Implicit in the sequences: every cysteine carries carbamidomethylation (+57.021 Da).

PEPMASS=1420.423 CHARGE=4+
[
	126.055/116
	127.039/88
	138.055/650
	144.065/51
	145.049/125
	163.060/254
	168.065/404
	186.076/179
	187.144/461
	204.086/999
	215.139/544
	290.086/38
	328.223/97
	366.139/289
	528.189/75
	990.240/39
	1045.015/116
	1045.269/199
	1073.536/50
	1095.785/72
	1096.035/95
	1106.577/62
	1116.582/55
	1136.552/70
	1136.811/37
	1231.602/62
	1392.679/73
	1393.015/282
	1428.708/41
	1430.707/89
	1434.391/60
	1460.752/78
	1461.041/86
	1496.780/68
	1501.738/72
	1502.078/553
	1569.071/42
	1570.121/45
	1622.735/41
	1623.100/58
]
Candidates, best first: no peptide assigned
Neutral mass: 5677.663 Da

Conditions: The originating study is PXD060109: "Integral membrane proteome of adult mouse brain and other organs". The biological material was derived from Mus musculus. Proteins were subjected to digestion with trypsin.